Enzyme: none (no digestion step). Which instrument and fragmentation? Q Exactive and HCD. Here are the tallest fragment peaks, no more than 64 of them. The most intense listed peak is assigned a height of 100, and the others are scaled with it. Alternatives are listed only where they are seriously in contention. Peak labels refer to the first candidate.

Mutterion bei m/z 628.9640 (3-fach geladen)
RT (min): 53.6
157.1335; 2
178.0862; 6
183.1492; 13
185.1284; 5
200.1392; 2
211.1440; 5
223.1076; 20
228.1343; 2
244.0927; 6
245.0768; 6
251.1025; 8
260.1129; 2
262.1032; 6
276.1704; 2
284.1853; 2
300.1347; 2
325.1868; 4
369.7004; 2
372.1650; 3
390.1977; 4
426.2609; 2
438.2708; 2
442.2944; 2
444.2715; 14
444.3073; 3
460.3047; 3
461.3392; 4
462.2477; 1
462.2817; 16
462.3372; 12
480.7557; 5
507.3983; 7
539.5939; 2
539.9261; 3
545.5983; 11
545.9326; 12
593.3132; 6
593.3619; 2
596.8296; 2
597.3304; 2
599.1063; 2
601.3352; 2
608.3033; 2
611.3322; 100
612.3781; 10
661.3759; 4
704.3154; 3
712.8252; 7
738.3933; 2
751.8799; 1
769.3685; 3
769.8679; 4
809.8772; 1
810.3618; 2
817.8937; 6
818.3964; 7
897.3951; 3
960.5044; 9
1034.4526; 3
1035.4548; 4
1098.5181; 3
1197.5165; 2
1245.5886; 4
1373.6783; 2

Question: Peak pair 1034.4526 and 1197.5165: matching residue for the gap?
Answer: Here the gap is 163.0639, a match for tyrosine (Y) with its residue mass of 163.0633.

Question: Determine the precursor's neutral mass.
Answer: 1883.870 Da, which is the difference m/z − 1.00728 multiplied by 3.

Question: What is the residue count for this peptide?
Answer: 16 residues in total.

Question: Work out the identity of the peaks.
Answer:
262.10: y2 +QD
390.20: y3 +K
608.30: y5 +AF
810.36: y7 +SD
897.40: y8 +S
1034.45: y9 +H
1197.52: y10 +Y
712.83: y12^2 +NL
769.37: y13^2 +I
817.89: y14^2 +P
545.60: y14^3
251.10: b2 +YS
244.09: y2-H2O
245.08: y2-NH3
704.32: y12-NH3^2
223.11: a2
325.19: int. PIN
438.27: int. PINL
601.34: int. PINLY
738.39: int. PINLYH
545.93: y14^3 iso1
769.87: y13^2 iso1
818.40: y14^2 iso1
1035.45: y9 iso1

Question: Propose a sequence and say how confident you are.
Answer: YSPINLYHSSDAFKQD
Match confidence: confident, 99%